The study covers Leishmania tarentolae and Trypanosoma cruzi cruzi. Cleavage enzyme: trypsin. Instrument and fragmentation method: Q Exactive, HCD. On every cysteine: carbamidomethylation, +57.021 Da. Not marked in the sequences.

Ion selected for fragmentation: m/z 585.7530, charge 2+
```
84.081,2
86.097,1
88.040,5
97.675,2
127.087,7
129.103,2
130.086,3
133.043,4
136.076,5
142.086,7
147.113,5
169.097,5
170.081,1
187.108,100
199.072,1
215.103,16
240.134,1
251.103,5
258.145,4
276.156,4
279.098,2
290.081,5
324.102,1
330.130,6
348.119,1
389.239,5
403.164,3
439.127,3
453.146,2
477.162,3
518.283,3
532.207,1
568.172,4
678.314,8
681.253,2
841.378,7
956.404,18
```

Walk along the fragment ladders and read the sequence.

The neutral mass of the precursor (m/z 585.7530, 2+) is 1169.491 Da.

y ladder, read from the C-terminal end, beginning with water plus a proton (19.018):
y1 147.113: +128.095 = K
y2 276.156: +129.043 = E
y3 389.239: +113.083 = L/I
y4 518.283: +129.044 = E
y5 678.314: +160.031 = C(+57.02)
y6 841.378: +163.064 = Y
y7 956.404: +115.026 = D
Subtracting the last y ion from MH+: 214.09 = a mass that would fit D + V

b series read N-terminus first; origin at a proton (1.007):
b2 215.103: +214.096 = a mass that would fit D + V
b3 330.130: +115.027 = D

Partial sequence: <214.096>DYCELEK. Read L as L or I.

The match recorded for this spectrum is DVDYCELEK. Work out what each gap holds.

214.096 Da is DV, whose residues add up to 214.095.
Calculated mass 1169.491 Da; observed 1169.491 Da.

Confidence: 99%
Fragment matches:
  84.081 imm. K-NH3
  86.097 imm. L/I
  88.040 a1
  129.103 y1-H2O
  130.086 y1-NH3
  133.043 imm. C(cam)
  136.076 imm. Y
  147.113 y1
  187.108 a2
  215.103 b2
  251.103 DY-CO internal
  258.145 y2-H2O
  276.156 y2
  279.098 DY internal
  290.081 CE internal
  324.102 YC internal
  330.130 b3
  389.239 y3
  403.164 CEL internal
  439.127 DYC internal
  453.146 YCE internal
  518.283 y4
  532.207 CELE internal
  568.172 DYCE internal
  678.314 y5
  841.378 y6
  956.404 y7